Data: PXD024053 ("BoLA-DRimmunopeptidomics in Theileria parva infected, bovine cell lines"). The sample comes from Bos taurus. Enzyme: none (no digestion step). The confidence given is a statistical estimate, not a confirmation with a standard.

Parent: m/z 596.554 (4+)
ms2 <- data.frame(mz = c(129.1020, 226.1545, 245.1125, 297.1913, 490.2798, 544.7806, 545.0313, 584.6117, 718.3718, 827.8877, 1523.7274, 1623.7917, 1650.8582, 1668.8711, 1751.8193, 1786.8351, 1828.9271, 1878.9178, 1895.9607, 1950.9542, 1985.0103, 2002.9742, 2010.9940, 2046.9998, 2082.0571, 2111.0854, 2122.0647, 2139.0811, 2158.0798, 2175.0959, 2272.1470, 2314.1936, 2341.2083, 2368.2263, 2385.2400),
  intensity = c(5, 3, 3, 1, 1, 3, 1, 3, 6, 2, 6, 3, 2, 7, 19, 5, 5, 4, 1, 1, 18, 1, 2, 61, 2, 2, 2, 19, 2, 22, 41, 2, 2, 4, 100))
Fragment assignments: 245.1125 is y(2)+ | 1828.9271 is b(14)+ | 1985.0103 is b(16)+ | 2082.0571 is b(17)+ | 2139.0811 is b(18)+ | 1950.9542 is y(17)-NH3+ | 2122.0647 is b(18)-NH3+ | 2111.0854 is a(18)+
Matches:
* KWTEYRVWVRAHTDVGPGPE	about even, 60%
Likely interfering peptide: LPKPAKPMSQMRMATPMLMRA [z=4] - 490.2798 is y(4)+ | 718.3718 is y(6)+ | 1523.7274 is y(13)+ | 1668.8711 is b(15)+ | 1751.8193 is y(15)+